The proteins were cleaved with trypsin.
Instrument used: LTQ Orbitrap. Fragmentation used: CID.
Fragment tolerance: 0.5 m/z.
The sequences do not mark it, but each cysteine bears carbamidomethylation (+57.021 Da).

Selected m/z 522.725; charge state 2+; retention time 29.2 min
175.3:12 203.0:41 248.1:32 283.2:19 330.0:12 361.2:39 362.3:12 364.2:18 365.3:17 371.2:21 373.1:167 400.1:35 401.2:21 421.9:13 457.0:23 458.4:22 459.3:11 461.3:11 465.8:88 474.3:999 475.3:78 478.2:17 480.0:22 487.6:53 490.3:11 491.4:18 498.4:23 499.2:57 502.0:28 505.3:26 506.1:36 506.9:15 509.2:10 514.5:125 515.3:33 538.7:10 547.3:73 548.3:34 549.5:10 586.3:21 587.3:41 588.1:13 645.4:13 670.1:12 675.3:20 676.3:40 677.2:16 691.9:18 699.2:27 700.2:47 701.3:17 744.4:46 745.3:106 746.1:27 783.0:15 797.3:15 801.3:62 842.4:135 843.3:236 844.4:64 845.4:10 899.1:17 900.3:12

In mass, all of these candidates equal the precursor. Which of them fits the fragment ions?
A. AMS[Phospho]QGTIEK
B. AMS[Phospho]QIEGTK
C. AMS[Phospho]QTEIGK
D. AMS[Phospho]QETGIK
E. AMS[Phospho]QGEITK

Answer E: AMS[Phospho]QGEITK. Matched b and y ions: 8 for A, 9 for B, 7 for C, 7 for D and 11 for E.

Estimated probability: 99%
What each peak is: y2 (248.1), y3 (361.2), y5 (547.3), y6 (675.3), y7 (842.4), b2 (203.0), y7-98 (744.4), y7-98^2+ (373.1), b4-98 (400.1), b4-18 (480.0), b6-98 (586.3), b7-98 (699.2), prec-17^2+ (514.5), y3 isotope (362.3), y5 isotope (548.3)